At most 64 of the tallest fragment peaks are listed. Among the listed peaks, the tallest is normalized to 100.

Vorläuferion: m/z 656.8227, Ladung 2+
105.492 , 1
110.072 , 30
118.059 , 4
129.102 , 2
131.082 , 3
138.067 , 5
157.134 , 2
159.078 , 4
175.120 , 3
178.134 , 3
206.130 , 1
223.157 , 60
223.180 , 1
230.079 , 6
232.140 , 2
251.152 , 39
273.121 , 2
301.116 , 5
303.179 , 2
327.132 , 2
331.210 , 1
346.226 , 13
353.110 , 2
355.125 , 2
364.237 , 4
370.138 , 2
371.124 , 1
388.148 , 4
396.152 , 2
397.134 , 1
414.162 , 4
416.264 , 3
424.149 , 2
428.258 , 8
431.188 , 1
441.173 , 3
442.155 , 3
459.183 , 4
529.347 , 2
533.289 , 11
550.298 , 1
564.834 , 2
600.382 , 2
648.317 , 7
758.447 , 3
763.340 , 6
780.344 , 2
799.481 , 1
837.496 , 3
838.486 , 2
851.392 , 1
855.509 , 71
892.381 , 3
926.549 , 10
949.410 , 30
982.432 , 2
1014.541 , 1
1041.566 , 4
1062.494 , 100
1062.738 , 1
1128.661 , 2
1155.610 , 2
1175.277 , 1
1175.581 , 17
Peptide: HILGEDDAMVGR (confidence 99%)
Molecular formula: C54H89N17O19S
Theoretical neutral mass: 1311.6241 Da
Explained intensity: 63%
Precursor neutral mass: 1311.631 Da
Stretches of unproven order: none
Peak annotations:
y1	175.120
y2	232.140
y3	331.210
y5	533.289
y6	648.317
y7	763.340
y8	892.381
y9	949.410
y10	1062.494
y11	1175.581
b2	251.152
b3	364.237
b5	550.298
b8	851.392
b9	982.432
b3-H2O	346.226
a2	223.157
immonium H	110.072
Likely interfering peptide: SANDAPTGAILQR (2+, m/z 657.35): b2 159.078, b3 273.121, y2 303.179, b4 388.148, y3 416.264, b5 459.183, y4 529.347, y5 600.382, y8 855.509, y9 926.549, y11 1155.610

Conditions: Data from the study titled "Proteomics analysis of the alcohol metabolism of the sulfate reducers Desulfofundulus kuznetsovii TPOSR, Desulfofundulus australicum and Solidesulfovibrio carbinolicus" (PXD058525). Recorded for this sample: material: cells; genotype: wild type; treatment: electron donor: methanol; dose: 20 mM; medium: sulfate basal medium with cobalt and vitamin B12; time: mid-exponential phase. Enzyme used for proteolysis: trypsin. Fragmentation: HCD; instrument: Orbitrap Exploris 480.